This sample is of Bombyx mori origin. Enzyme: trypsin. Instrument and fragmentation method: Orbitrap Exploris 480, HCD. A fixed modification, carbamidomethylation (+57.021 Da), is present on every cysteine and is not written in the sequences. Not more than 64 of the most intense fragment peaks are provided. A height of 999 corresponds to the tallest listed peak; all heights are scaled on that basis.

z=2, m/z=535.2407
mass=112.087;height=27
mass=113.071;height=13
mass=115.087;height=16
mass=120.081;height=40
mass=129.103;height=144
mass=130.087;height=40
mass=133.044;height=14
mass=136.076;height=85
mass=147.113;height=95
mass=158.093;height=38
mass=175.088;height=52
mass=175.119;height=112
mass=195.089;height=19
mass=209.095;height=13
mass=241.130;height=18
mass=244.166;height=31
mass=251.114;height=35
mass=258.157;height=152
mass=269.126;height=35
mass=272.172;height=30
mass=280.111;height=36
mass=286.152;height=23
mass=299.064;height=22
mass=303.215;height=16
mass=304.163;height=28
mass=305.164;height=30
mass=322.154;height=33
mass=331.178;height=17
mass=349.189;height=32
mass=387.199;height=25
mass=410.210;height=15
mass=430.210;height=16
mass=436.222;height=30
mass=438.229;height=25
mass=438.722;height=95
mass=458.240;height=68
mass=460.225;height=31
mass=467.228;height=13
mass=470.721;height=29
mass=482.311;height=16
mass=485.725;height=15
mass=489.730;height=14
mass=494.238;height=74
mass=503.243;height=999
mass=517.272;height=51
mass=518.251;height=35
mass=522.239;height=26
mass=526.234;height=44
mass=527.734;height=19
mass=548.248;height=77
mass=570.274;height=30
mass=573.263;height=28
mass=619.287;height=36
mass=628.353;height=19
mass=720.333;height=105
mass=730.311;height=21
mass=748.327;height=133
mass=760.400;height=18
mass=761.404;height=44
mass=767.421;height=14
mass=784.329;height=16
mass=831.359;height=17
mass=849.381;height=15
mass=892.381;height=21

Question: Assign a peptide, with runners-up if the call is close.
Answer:
* ERFDAEM[+15.9949]R - almost certain, 99%

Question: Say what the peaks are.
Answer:
- R-NH3 immonium, 112.09
- F immonium, 120.08
- y1-NH3, 158.09
- y1, 175.12
- a2, 258.16
- b2-NH3, 269.13
- b2, 286.15
- y2, 322.15
- y3-CH4SO, 387.20
- y7-CH4SO^2, 438.72
- y4-CH4SO, 458.24
- y7^2, 470.72
- precursor-CH4SO^2, 503.24
- y4, 522.24
- precursor-H2O^2, 526.23
- b4, 548.25
- y5-CH4SO, 573.26
- b5, 619.29
- a6, 720.33
- b6-H2O, 730.31
- b6, 748.33
- y6, 784.33

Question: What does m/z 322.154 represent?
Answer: The peak at m/z 322.154 belongs to y2, i.e. the last 2 residues (MR), charge 1+.

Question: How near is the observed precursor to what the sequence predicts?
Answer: A theoretical m/z of 535.2402 puts the error at +0.9 ppm.